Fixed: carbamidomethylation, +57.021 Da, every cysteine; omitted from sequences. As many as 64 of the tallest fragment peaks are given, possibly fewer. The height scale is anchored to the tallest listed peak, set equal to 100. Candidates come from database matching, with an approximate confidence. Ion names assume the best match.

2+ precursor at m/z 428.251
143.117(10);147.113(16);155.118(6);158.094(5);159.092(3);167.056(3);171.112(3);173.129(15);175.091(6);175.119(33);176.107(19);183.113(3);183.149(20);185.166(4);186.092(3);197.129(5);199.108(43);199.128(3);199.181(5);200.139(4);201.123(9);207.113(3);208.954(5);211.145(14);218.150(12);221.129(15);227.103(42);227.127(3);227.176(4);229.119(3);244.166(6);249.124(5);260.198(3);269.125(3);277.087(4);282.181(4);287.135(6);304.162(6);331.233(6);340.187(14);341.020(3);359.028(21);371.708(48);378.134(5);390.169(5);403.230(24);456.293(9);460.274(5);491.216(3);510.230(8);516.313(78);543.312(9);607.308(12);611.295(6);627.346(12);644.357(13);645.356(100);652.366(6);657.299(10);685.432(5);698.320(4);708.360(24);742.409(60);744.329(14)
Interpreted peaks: 645.356 [y5], 516.313 [y4], 742.409 [y6], 371.708 [y6(2+)], 199.108 [int. PE-28], 227.103 [int. PE], 175.119 [y1], 403.230 [y3], 183.149 [a2], 340.187 [b3], 211.145 [b2], 627.346 [y5-18], 201.123 [int. VE-28], 304.162 [y2], 287.135 [y2-17], 158.094 [y1-17], 229.119 [int. VE]
Sequence: LPELVER (confident, 98%)
Modified residues: none
Likely interfering peptide: FTM(ox)ELAK/2 at m/z 428.22, with 147.113 [y1], 218.150 [y2], 249.124 [b2], 331.233 [y3], 460.274 [y4], 607.308 [y5], 708.360 [y6]

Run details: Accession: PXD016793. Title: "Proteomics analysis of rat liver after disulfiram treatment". organism=Rattus norvegicus. Sample details: strain: Sprague-Dawley; material: liver; treatment: disulfiram; dose: 100 mg/kg body weight; medium: standard diet; time: 12 weeks. Protease used: trypsin. Instrument = Q Exactive; fragmentation = HCD.